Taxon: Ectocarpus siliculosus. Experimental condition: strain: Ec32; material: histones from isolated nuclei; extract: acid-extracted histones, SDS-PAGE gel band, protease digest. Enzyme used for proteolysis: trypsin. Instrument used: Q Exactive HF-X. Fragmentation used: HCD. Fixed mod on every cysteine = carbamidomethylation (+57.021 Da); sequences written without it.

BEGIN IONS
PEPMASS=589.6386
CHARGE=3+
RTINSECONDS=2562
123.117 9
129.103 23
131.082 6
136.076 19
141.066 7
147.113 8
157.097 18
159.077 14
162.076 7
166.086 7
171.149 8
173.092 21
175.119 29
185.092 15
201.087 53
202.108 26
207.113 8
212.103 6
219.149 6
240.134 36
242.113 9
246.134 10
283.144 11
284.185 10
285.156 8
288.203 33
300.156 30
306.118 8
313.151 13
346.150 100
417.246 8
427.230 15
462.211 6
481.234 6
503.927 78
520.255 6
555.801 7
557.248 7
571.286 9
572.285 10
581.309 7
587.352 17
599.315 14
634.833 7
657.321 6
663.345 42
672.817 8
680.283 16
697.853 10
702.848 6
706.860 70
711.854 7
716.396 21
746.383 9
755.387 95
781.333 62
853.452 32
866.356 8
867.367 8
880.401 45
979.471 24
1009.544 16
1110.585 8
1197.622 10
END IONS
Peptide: ASVPSGASTGVHEAVELR
Conf.: near certain, 99%
Mods: none | Formula: C74H123N23O27 | Calculated monoisotopic mass: 1765.8959 Da | Precursor mass error: -1.1 ppm | Matched intensity: 53% | Bonds covered: 14 of 17 | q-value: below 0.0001 | Protein: phosphopyruvate hydratase (Esi_0349_0004, D7FYQ9) | Residues: 54-71
Annotation:
129.103,int. GV-CO
131.082,a2
141.066,b2-H2O
157.097,int. GV
159.077,b2
175.119,y1
185.092,int. PS
240.134,b3-H2O
242.113,int. PSG
288.203,y2
313.151,int. PSGA
417.246,y3
427.230,y7++
503.927,y15+++
555.801,y10++
587.352,y5
599.315,y11++
634.833,y12++
657.321,b8
663.345,y13++
697.853,y14-H2O++
706.860,y14++
716.396,y6
746.383,y15-H2O++
755.387,y15++
853.452,y7
1009.544,y9
1110.585,y10
1197.622,y11
Probably mixed in: AEVVTCMVDR (2+, m/z 590.28): b2 201.087, b3 300.156, y4 520.255, y5 680.283, y6 781.333, y7 880.401, y8 979.471